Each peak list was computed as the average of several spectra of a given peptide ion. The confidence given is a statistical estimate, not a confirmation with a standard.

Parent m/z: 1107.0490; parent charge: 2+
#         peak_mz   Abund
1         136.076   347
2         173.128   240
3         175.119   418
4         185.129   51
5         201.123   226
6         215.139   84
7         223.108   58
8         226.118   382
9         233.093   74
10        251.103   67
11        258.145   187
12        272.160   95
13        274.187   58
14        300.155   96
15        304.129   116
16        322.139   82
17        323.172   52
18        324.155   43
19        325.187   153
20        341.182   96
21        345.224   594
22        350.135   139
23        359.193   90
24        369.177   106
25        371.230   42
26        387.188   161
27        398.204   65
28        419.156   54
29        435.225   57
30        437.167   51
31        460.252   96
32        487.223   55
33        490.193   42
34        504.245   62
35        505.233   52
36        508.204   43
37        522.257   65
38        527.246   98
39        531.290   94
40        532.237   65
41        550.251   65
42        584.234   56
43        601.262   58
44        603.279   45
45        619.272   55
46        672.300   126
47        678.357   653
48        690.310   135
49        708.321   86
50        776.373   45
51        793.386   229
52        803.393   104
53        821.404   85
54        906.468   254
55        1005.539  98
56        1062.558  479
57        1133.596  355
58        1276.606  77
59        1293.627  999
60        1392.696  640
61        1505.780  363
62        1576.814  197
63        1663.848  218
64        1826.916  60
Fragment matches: 136.076 Y immonium | 173.128 a2 | 175.119 y1 | 185.129 int. AL | 201.123 b2 | 223.108 int. YS-28 | 233.093 int. YS-18 | 251.103 int. YS | 258.145 b3 | 272.160 int. SAL | 274.187 y2 | 300.155 int. LGE | 304.129 int. YSA-18 | 322.139 int. YSA | 345.224 y3 | 350.135 int. GEY | 359.193 a4 | 369.177 b4-18 | 371.230 int. SALV | 387.188 b4 | 435.225 int. YSAL | 437.167 int. GEYS | 460.252 y4 | 522.257 a5 | 531.290 y5 | 532.237 b5-18 | 550.251 b5 | 619.272 b6-18 | 678.357 y6 | 690.310 b7-18 | 708.321 b7 | 793.386 y7 | 803.393 b8-18 | 821.404 b8 | 906.468 y8 | 1005.539 y9 | 1062.558 y10 | 1133.596 y11 | 1276.606 y12-17 | 1293.627 y12 | 1392.696 y13 | 1505.780 y14 | 1576.814 y15 | 1663.848 y16 | 1826.916 y17
Candidates:
  SLGEYSALVC[Carbamidomethyl]AGVIDFADAVR (near certain, 99%)
Backbone bonds with an ion: 19 of 20 | Source protein: Malonyl CoA-acyl carrier protein transacylase (fabD, P0AAI9) | Taxon: Escherichia coli | Order not fixed by the main ion series: S1-L2

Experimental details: Source species: Escherichia coli. Dissociation method: HCD.